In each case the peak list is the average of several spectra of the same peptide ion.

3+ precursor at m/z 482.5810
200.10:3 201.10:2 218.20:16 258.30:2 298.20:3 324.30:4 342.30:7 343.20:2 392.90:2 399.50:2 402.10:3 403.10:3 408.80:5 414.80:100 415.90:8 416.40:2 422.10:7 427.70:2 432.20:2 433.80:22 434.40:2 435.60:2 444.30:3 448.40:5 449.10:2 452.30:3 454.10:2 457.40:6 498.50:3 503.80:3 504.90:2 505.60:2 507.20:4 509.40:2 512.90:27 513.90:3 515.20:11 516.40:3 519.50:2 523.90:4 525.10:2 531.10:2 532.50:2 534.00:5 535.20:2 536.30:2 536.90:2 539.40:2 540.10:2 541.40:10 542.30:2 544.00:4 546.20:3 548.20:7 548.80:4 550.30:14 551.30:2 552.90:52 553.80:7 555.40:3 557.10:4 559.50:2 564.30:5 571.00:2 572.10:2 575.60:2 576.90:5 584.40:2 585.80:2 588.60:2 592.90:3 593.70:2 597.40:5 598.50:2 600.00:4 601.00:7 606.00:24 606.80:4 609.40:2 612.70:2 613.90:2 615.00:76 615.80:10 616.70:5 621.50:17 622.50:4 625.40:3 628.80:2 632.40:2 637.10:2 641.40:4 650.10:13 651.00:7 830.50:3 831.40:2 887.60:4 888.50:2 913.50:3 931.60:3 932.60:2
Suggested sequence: FGHGRFQTPAEAK, 99%
PTMs: none
Monoisotopic mass: 1444.7211 Da
Fragment annotation: 218.20: y2, 552.90: y10++, 621.50: y11++, 414.80: y11+++, 650.10: y12++, 433.80: y12+++, 342.30: b3, 555.40: b5, 830.50: b7, 931.60: b8, 550.30: b10++, 615.00: b11++, 541.40: b10-H2O++, 606.00: b11-H2O++, 515.20: y5 or b9++, 831.40: b7 isotope, 932.60: b8 isotope

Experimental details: Species of origin: Schizosaccharomyces pombe. Acquired with CID fragmentation. The fragment scans are low resolution (about ±0.5 m/z).